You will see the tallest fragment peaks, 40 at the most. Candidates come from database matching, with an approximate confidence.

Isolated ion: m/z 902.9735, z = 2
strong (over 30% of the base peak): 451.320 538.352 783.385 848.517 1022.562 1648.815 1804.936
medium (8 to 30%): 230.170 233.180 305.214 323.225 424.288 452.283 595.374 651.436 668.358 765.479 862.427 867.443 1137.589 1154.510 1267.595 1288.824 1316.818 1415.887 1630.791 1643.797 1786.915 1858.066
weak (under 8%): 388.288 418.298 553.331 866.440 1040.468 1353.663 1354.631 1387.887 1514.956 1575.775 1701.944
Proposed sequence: [+304.2071]-FTDDPC[+57.0215]NLSK[+304.2071]
Match confidence: high, 99%
Other possibilities: none in contention
Mods: a TMTpro tag on the N-terminus, carbamidomethylation on C6 and a TMTpro tag on K10 | Formula: C66[13C]14H127N15[15N]4O25S | Intensity explained: 64% | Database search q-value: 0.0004 | Protein: Catenin alpha-3 (CTNNA3, A0A9F2R4X3) | Position in protein: 109-118 | Residues whose order the peaks leave open: P5-C6
Marked peaks: 783.385 is b4 | 1022.562 is y6 | 1804.936 is precursor | 538.352 is y2 | 451.320 is y1 | 668.358 is b3 | 452.283 is b1 | 305.214 is intact tag | 1137.589 is y7 | 651.436 is y3 | 1154.510 is b7 | 862.427 is b5-H2O | 765.479 is y4 | 424.288 is a1 | 1267.595 is b8 | 553.331 is b2 | 1353.663 is y9 | 1040.468 is b6 | 1354.631 is b9

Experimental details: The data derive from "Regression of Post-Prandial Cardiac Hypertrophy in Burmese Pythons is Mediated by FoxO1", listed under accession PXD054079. The origin of the sample is Python bivittatus. Experimental condition: material: heart ventricle tissue; mixed: pooled feeding timepoints (TMT multiplex). The proteins were cleaved with trypsin. Mass spectrometer: Q Exactive HF-X. Note that fragments of known charge are reported as if singly charged.